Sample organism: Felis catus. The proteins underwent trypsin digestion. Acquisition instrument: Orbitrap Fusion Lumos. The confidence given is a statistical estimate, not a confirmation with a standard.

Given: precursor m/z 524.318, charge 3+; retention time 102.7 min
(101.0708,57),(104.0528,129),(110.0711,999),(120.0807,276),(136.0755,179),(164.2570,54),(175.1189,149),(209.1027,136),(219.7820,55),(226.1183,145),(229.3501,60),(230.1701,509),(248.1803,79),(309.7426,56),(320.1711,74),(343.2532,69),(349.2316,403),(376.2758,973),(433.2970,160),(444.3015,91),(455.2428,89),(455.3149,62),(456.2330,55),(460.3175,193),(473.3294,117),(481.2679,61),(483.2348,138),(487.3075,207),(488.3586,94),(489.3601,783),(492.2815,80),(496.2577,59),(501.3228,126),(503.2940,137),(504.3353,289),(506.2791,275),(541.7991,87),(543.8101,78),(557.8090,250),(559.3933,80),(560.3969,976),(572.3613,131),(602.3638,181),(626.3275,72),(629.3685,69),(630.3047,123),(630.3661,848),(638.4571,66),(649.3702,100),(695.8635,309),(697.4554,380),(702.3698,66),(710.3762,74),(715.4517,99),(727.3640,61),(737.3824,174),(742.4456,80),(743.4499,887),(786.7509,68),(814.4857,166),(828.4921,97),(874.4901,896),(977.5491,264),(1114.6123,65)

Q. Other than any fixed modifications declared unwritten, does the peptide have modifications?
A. Affirmative: a TMT 6/10/11-plex tag on the N-terminus and a TMT 6/10/11-plex tag on K10.

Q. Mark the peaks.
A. {"376.28": "y1", "489.36": "y2", "560.40": "y3", "697.46": "y4", "349.23": "y4^2", "828.49": "y5", "343.25": "b1", "444.30": "b2", "501.32": "b3", "630.37": "b4", "743.45": "b5", "874.49": "b6", "506.28": "b7^2", "541.80": "b8^2", "473.33": "a3", "715.45": "a5", "209.10": "int. HA", "104.05": "imm. M", "110.07": "imm. H", "230.17": "intact tag"}

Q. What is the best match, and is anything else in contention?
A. (tmt)-ITGEIMHALK(tmt)
Confidence: 0.99